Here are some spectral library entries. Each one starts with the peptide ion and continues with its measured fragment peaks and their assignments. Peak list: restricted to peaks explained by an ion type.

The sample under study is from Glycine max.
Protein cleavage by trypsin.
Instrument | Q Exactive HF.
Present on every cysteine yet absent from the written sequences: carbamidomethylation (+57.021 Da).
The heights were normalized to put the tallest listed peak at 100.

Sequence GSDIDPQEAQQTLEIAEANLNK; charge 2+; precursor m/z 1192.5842
185.128 9 int. IA
198.124 12 int. PQ-CO
201.087 7 int. EA
226.119 86 int. PQ
242.077 43 b3-H2O
244.129 10 y2-NH3
260.088 36 b3
261.156 49 y2
314.172 10 int. EIA
341.145 13 int. DPQ
345.179 8 a4
355.161 97 b4-H2O
373.171 10 b4
374.239 17 y3
426.199 42 int. PQEA
428.213 11 int. EANL
470.191 31 b5-H2O
488.201 16 b5
488.284 38 y4
559.319 61 y5
682.319 14 int. PQEAQQ
688.364 38 y6
713.306 13 b7
759.395 100 y7
842.359 18 b8
872.482 62 y8
895.371 14 b9-H2O
940.483 29 y17-NH3²⁺
948.993 38 y17²⁺
1001.532 61 y9
1114.612 32 y10
1215.652 61 y11
1326.667 12 y12-NH3
1343.711 35 y12
1471.779 36 y13
1542.812 58 y14
1671.851 35 y15
1782.853 15 y16-NH3
1896.958 41 y17
Match probability: 0.99

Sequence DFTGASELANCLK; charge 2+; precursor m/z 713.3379
102.055 11 Imm-E
120.081 74 Imm-F
129.102 31 y1-H2O
130.086 15 y1-NH3
147.113 29 y1
159.076 24 int. TG
212.103 17 int. TGA-H2O
216.098 5 int. GAS
230.113 4 int. TGA
235.107 100 a2
249.122 4 int. FT
260.198 5 y2
263.102 35 b2
346.139 4 b3-H2O
364.148 5 b3
403.159 12 b4-H2O
420.225 14 y3
517.239 3 y4-NH3
534.268 26 y4
605.304 24 y5
718.395 23 y6
847.426 9 y7
934.469 33 y8
1005.493 5 y9
1045.489 4 y10-NH3
1062.517 19 y10
1163.551 4 y11
Match probability: 0.99

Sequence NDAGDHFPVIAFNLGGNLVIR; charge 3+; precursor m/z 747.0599
157.133 2 int. IA-CO
169.134 2 int. PV-CO
175.119 18 y1
185.129 2 int. IA
191.118 10 int. AF-CO
197.128 3 int. PV
200.138 7 int. NL-CO
219.112 8 int. AF
228.135 5 int. NL
230.077 7 b2
262.118 16 int. FN
271.179 2 y2-NH3
288.202 8 y2
301.113 2 b3
333.155 7 int. AFN
342.178 7 int. NLGG
387.271 6 y3
446.238 2 int. IAFN
477.209 2 b9²⁺
500.351 3 y4
582.229 3 a6
610.221 12 b6
614.398 3 y5
671.419 17 y6
711.415 3 y7-NH3
728.440 100 y7
739.282 3 b7-H2O
757.287 36 b7
841.526 25 y8
925.409 3 a9
938.543 7 y9-NH3
953.408 38 b9
955.571 24 y9
1066.498 19 b10
1085.605 8 y10-NH3
1102.636 7 y10
1103.637 8 y10 iso1
1120.505 2 b11-NH3
1137.523 20 b11
1156.640 3 y11-NH3
1173.679 3 y11
Match probability: 0.99

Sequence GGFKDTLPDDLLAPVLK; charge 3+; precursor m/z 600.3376
129.102 52 y1-H2O
130.086 14 y1-NH3
141.102 8 int. AP-CO
147.113 27 y1
169.097 8 int. AP
169.133 24 int. PV-CO
185.092 17 int. PD-CO
185.164 10 int. VL-CO
197.128 37 int. PV
199.180 10 int. LL-CO
201.123 19 int. DL-CO
213.087 40 int. PD
213.159 7 int. VL
227.175 6 int. LL
229.118 7 int. DL
242.186 9 y2-H2O
244.130 9 int. KD
260.197 49 y2
268.166 17 int. APV
282.181 9 int. LAP
310.212 25 int. PVL
328.114 99 int. PDD
381.249 19 int. LAPV
441.197 14 int. LPDD
456.318 100 y4
458.263 8 int. KDTL
487.232 8 b5-H2O
505.239 20 b5
527.355 78 y5
554.282 6 int. PDDLL
588.277 12 b6-H2O
606.284 26 b6
625.320 7 int. PDDLLA
640.439 74 y6
691.381 17 a7
701.363 22 b7-H2O
719.373 73 b7
753.523 12 y7
868.549 10 y8
983.578 15 y9
1046.474 29 b10
1159.572 8 b11
Match probability: 0.99

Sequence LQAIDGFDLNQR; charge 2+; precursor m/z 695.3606
101.071 8 Imm-Q
112.088 2 Imm-R-NH3
120.081 30 Imm-F
157.134 24 int. AI-CO
158.093 2 y1-NH3
172.108 5 int. QA-CO
175.119 26 y1
185.129 11 int. AI
200.103 9 int. QA
201.124 4 int. ID-CO
214.155 5 a2
225.123 23 b2-NH3
229.118 5 int. ID
242.150 100 b2
296.160 7 b3-NH3
300.156 7 int. AID
303.178 6 y2
313.187 67 b3
400.191 8 y3-NH3
417.221 9 y3
530.305 35 y4
645.333 11 y5
792.404 8 y6
849.421 51 y7
947.418 4 y8-NH3
964.449 51 y8
1077.530 20 y9
1148.568 53 y10
Match probability: 0.99